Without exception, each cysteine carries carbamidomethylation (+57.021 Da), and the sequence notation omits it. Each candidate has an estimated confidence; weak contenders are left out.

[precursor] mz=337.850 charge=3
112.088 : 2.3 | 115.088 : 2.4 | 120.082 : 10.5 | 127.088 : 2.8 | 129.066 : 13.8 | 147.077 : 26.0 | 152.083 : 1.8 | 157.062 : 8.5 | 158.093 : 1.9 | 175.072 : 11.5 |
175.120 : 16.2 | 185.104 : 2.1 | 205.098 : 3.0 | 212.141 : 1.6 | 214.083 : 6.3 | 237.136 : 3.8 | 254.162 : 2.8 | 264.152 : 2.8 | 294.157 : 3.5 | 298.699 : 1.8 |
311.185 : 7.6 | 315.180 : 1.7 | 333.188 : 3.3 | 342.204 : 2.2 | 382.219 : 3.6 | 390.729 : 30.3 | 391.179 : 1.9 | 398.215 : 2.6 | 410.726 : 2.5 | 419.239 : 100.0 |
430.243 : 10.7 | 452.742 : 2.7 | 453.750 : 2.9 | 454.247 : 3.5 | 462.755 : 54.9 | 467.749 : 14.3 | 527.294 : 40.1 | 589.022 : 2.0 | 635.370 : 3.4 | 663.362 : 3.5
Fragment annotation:
m/z 175.120: y1+
m/z 333.188: y3+
m/z 430.243: y4+
m/z 527.294: y5+
m/z 264.152: y5++
m/z 342.204: y6++
m/z 390.729: y7++
m/z 419.239: y8++
m/z 462.755: y9++
m/z 175.072: b2+
m/z 158.093: y1-NH3+
m/z 315.180: y3-H2O+
m/z 382.219: y7-NH3++
m/z 410.726: y8-NH3++
m/z 453.750: y9-H2O++
m/z 454.247: y9-NH3++
m/z 157.062: b2-H2O+
m/z 214.083: b3-H2O+
m/z 147.077: a2+
m/z 254.162: PR internal
m/z 311.185: GPR internal
m/z 398.215: SGPR internal
m/z 112.088: immonium R-NH3
Suggested sequence: SSGPRPPSAR, probability 99%
Molecular formula: C41H70N16O14
Explained intensity: 82%
Species: Homo sapiens

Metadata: Sample from Homo sapiens. The digestion used trypsin. Dissociation method: HCD.